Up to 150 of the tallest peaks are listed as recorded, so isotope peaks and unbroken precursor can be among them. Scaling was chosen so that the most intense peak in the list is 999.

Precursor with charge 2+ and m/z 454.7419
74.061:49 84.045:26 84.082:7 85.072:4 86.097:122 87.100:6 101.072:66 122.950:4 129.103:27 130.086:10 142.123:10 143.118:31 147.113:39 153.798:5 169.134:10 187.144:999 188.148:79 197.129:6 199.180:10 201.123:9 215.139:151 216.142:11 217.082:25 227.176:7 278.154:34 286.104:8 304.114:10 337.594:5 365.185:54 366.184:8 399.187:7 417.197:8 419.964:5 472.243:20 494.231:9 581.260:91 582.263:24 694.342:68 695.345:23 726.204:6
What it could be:
1. TLLSESMK [0.99]
Mods: none
Explained intensity: 91%
Cleavages seen: 6 of 7
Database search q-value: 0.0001
From protein: Hop family outer membrane protein HopF (hopF, A0ABD7CBK3)
Residues: 85-92
Precursor neutral mass: 907.469 Da
Peak assignments:
74.061 → a1
84.045 → immonium E-H2O
84.082 → immonium K-NH3
86.097 → immonium L/I
87.100 → immonium L/I 13C
129.103 → y1-H2O
130.086 → y1-NH3
147.113 → y1
187.144 → a2
188.148 → a2 13C
197.129 → b2-H2O
199.180 → int(LL-CO)
201.123 → int(LS)
215.139 → b2
216.142 → b2 13C
217.082 → int(SE)
227.176 → int(LL)
278.154 → y2
286.104 → int(SES-H2O)
304.114 → int(SES)
365.185 → y3
417.197 → int(LSES)
494.231 → y4
581.260 → y5
582.263 → y5 13C
694.342 → y6
695.345 → y6 13C

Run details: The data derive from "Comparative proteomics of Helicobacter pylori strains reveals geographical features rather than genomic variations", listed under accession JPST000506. Recorded for this sample: organism: Helicobacter pylori. The proteins were cleaved with trypsin.